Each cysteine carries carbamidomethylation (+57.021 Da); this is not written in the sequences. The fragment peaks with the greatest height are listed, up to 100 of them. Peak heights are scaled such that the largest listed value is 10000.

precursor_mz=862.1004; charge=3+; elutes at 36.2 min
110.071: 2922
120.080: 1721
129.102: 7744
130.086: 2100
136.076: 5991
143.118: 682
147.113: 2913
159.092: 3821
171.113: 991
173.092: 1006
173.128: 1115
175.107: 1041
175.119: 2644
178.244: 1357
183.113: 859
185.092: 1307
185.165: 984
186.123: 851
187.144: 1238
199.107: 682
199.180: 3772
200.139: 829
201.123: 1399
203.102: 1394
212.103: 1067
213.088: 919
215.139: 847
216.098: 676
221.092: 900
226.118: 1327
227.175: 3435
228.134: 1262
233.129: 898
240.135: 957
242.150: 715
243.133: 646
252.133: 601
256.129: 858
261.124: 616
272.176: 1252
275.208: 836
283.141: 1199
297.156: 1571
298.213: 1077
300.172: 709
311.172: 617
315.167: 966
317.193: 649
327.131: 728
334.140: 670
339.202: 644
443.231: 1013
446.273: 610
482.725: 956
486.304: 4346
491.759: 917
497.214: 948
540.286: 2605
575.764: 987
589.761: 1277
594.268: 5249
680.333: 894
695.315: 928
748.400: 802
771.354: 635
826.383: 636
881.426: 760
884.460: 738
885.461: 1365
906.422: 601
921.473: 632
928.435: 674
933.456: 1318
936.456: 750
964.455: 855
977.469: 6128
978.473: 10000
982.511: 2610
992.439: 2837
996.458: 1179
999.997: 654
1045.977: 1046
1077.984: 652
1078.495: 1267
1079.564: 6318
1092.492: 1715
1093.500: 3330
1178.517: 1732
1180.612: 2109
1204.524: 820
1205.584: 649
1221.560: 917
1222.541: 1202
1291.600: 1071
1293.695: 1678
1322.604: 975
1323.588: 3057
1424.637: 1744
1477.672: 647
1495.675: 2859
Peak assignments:
110.071	Imm-H
120.080	Imm-F
129.102	y1-H2O
130.086	y1-NH3
147.113	y1
159.092	Imm-W
175.107	a2
185.092	b2-H2O
203.102	b2
275.208	y2
327.131	internal DPN
443.231	y7++
486.304	y4
491.759	y8++
497.214	internal PHFD
540.286	y9++
589.761	b10++
594.268	internal PPHFD
748.400	y6
885.461	y7
928.435	b9-CH4SO
982.511	y8
992.439	b9
1079.564	y9
1178.517	b10
1180.612	y10
1291.600	b11
1293.695	y11
Shortlist:
- TTDGKDM[+15.9949]QVWIITPPHFDPNKK | 99%
Chemical formula: C116H178N30O35S
Calculated mass: 2583.2792 Da
Error: +0.1 ppm
Share of listed intensity explained: 39%
Bond coverage: 12 of 21
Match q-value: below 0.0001
Neutral mass: 2583.279 Da
Another precursor seems to contribute: IIATTEDPAEAYEAAR [z=2] - y1 175.119, b2 227.175, b3 298.213, y3 317.193, y6 680.333, y9 977.469, y10 1092.492

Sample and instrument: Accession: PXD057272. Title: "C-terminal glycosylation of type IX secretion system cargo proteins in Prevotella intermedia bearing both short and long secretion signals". The sample comes from Prevotella intermedia ATCC 25611 = DSM 20706. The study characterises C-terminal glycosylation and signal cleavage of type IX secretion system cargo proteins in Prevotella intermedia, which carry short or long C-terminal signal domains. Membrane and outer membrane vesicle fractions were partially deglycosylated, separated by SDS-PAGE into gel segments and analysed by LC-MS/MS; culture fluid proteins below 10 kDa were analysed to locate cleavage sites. Sample details: strain: ATCC 25611; medium: brain-heart infusion and tryptic soy broth with hemin, vitamin K and cysteine; time: 24 h growth. The protease here was trypsin. What were the spectra measured on? Orbitrap Fusion Lumos.